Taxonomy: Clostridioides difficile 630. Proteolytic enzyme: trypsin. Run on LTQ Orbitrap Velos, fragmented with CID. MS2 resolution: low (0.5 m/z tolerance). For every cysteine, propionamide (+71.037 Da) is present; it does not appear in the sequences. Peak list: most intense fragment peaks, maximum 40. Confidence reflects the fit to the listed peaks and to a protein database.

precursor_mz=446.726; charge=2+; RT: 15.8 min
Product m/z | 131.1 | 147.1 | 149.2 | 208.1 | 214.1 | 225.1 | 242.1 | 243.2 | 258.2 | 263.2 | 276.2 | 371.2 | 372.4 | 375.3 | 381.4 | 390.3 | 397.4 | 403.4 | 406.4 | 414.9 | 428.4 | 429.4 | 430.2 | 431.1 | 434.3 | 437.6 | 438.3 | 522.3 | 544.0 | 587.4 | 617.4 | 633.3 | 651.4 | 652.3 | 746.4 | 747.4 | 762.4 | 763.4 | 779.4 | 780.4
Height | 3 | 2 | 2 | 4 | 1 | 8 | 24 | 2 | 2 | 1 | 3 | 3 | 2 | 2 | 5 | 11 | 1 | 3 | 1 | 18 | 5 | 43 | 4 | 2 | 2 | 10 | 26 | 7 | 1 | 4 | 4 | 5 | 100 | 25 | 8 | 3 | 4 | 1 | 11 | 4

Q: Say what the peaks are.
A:
147.1 y1 +K
276.2 y2 +E
375.3 y3 +V
522.3 y4 +M[Oxidation]
651.4 y5 +E
779.4 y6 +Q
390.3 y6^2
242.1 b2 +LQ
371.2 b3 +E
617.4 b5 +M[Oxidation]V
746.4 b6 +E
633.3 y5-H2O
762.4 y6-NH3
225.1 b2-NH3
437.6 precursor-H2O^2
652.3 y5 iso1
747.4 b6 iso1
763.4 y6-NH3 iso1
780.4 y6 iso1

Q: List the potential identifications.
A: LQEM[Oxidation]VEK (prob. 0.99)

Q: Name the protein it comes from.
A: Trigger factor (tig, Q180E9), residues 142 to 148.